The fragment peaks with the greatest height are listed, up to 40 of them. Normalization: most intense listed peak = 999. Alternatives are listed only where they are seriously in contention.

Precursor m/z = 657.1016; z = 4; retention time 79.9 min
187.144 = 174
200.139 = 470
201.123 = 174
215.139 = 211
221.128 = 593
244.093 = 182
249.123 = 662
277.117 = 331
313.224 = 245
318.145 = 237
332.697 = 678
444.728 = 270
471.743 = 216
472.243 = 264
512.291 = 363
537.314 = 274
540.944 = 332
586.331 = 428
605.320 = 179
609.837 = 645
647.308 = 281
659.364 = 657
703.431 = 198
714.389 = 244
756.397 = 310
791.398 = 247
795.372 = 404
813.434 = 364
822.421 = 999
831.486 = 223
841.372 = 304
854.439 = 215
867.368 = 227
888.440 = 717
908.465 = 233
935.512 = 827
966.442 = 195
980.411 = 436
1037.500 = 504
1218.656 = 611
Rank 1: AKIPLGFYYGHTYILPWESELK (0.90)
Elemental formula: C129H185N27O32
Theoretical neutral mass: 2624.3679 Da
Protein: Dual E2 ubiquitin-conjugating enzyme/E3 ubiquitin-protein ligase BIRC6 (BIRC6, Q9NR09)
Protein positions: 1871-1892
Protein's organism: Homo sapiens
Observed mass: 2624.377 Da
Order not shown by the fragments: A1-K2, P4-Y13, E18-K22
Fragment assignments:
187.144 = 174 none
200.139 = 470 b2
201.123 = 174 none
215.139 = 211 none
221.128 = 593 none
244.093 = 182 none
249.123 = 662 none
277.117 = 331 none
313.224 = 245 b3
318.145 = 237 none
332.697 = 678 none
444.728 = 270 y7++
471.743 = 216 none
472.243 = 264 none
512.291 = 363 none
537.314 = 274 none
540.944 = 332 none
586.331 = 428 none
605.320 = 179 y5
609.837 = 645 none
647.308 = 281 none
659.364 = 657 none
703.431 = 198 none
714.389 = 244 none
756.397 = 310 b13++
791.398 = 247 y6
795.372 = 404 none
813.434 = 364 none
822.421 = 999 none
831.486 = 223 none
841.372 = 304 none
854.439 = 215 none
867.368 = 227 none
888.440 = 717 y7
908.465 = 233 none
935.512 = 827 none
966.442 = 195 none
980.411 = 436 none
1037.500 = 504 none
1218.656 = 611 none

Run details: The origin of the sample is Homo sapiens. Sample conditions: strain: HEK293; material: cell lysate; extract: GFP-Trap affinity pull-down. Digestion: trypsin. Precursors were fragmented using HCD; instrument: Q Exactive HF-X.